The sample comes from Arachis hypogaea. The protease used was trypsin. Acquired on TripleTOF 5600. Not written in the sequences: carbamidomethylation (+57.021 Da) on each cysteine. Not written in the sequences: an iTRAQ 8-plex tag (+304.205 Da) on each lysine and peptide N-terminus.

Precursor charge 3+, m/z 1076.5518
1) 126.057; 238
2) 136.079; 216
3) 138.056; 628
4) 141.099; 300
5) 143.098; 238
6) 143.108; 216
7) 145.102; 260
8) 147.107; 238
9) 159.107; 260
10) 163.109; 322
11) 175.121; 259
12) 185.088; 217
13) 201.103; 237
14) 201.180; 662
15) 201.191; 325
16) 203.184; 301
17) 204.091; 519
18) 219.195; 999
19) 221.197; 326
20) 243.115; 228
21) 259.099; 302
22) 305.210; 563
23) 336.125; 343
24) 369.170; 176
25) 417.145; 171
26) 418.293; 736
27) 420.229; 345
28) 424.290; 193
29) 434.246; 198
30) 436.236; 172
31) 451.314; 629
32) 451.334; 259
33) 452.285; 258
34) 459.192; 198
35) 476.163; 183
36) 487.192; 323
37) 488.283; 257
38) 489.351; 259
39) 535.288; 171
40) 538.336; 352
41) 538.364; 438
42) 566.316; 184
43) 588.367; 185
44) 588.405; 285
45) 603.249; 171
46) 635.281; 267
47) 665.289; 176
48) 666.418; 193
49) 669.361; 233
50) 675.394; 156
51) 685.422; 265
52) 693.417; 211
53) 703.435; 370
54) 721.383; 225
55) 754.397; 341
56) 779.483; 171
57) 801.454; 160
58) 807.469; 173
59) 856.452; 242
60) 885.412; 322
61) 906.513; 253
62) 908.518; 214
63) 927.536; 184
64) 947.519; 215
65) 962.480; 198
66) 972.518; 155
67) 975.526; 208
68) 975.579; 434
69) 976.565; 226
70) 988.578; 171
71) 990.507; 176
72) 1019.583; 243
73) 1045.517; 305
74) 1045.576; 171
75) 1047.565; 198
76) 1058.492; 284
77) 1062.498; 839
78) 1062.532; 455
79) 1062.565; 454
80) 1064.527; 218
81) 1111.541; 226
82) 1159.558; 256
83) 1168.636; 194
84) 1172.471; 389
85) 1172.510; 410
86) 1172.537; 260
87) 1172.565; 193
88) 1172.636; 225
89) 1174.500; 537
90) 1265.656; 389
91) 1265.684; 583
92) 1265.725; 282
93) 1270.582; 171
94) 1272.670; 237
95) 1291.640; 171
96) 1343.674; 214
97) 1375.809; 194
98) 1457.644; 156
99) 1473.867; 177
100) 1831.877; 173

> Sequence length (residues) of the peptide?
Number of residues: 24.

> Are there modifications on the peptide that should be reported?
None.

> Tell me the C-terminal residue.
That is lysine (K).

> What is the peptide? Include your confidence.
1) LAVDEDDPLAGNYGDIPMEELQSK (99%)

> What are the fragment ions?
imm Y = 136.079, b1 = 418.293, y1 = 451.314, b3 = 588.405, y3 = 666.418, b4-H2O = 685.422, b4 = 703.435, y4 = 779.483, y5 = 908.518, y6-H2O = 1019.583, b7 = 1062.532, b8 = 1159.558, y7 = 1168.636, y8 = 1265.684, b9 = 1272.670, b10 = 1343.674, b15-H2O = 1831.877

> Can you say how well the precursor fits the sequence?
We calculate m/z 1076.5461, so the error is +5.3 ppm.